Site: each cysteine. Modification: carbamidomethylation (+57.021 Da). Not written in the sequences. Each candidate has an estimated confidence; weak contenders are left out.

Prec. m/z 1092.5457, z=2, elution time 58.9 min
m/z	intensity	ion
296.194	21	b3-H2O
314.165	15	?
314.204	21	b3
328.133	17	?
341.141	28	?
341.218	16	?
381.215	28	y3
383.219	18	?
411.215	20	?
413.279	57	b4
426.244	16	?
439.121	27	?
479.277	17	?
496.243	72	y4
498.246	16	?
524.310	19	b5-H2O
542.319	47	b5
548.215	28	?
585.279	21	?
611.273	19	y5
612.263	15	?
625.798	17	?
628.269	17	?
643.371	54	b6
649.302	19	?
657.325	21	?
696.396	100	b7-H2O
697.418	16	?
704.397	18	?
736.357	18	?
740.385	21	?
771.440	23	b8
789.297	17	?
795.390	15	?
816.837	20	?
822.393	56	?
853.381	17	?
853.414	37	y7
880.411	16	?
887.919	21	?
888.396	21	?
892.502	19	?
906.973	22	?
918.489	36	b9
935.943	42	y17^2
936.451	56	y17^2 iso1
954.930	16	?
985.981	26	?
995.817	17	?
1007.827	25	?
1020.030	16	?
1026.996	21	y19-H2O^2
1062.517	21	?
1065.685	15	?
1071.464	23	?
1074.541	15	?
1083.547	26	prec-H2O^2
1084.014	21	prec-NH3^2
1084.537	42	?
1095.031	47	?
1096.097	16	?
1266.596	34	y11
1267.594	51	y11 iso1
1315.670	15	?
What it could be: {"LTVVETAGFGDQINKDDSFK": "fairly confident, 90%"}
PTMs: none
Precursor mass error: +1.0 ppm
Explained intensity: 46%
Bond coverage: 10 of 19
Stretches of unproven order: L1-V3, A7-G8, G10-I13, N14-K15, S18-K20

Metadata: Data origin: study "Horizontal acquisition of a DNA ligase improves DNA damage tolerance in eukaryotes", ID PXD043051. The sample was sourced from Adineta vaga. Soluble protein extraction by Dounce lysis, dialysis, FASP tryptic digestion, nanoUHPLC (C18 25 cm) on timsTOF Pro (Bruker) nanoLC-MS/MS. The sample: material: whole animal soluble protein extract. Enzyme used for proteolysis: trypsin. The measurements were made on timsTOF Pro.